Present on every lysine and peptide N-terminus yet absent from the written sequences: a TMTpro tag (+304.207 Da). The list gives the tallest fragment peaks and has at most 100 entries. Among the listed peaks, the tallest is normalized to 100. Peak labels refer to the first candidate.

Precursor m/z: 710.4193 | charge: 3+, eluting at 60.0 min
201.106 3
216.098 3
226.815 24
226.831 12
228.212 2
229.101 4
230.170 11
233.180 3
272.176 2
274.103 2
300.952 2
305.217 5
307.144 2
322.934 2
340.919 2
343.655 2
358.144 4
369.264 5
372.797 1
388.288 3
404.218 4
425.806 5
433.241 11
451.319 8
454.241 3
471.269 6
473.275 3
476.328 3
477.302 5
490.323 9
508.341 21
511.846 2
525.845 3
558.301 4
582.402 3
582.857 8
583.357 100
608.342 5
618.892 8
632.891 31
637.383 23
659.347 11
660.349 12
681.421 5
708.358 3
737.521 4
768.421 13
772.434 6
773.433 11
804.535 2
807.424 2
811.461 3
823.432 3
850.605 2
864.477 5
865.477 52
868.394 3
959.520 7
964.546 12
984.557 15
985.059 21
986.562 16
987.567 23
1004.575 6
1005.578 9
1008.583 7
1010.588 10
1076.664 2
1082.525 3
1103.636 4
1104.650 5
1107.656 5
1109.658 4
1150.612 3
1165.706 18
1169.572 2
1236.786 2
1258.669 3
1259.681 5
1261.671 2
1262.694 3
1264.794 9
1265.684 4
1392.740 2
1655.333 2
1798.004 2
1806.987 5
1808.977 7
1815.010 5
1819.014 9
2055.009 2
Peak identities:
451.319	y(1) +K
508.341	y(2) +G
637.383	y(3) +E
768.421	y(4) +M
865.477	y(5) +P
433.241	y(5)^2
964.546	y(6) +V
1150.612	y(8) +AD
1392.740	y(10) +IE
737.521	b(1) +K
369.264	b(1)^2
850.605	b(2) +I
425.806	b(2)^2
490.323	b(3)^2 +E
525.845	b(4)^2 +A
1165.706	b(5) +D
583.357	b(5)^2
1264.794	b(6) +V
632.891	b(6)^2
681.421	b(7)^2 +P
811.461	b(9)^2 +ME
1236.786	a(6)
201.106	int PM-CO
229.101	int PM
358.144	int PME
305.217	cleaved tag
Top hit: KIEADVPMEGK
Match probability: 99%
Other candidates: -
Mass error: -1.1 ppm; Backbone bonds with an ion: 10 of 10; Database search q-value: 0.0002; Protein: Lipoprotein (Bd1804, Q6MM41); Protein positions: 234-244
Probably mixed in: TAMASGESQWITSPQAR [z=3] - y(4) 471.269, b(2) 477.302, y(5) 558.301, b(3) 608.342, y(6) 659.347, y(7) 772.434, b(6) 823.432

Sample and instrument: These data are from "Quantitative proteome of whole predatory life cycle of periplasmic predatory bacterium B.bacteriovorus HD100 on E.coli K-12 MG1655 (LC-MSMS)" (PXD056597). The sample was taken from Bdellovibrio bacteriovorus HD100. Experimental condition: strain: HD100 and K-12 MG1655; material: cell pellet; genotype: wild type; medium: Ca/HEPES buffer. The peptides come from proteins digested with trypsin. The peptides were measured on Orbitrap Fusion Lumos.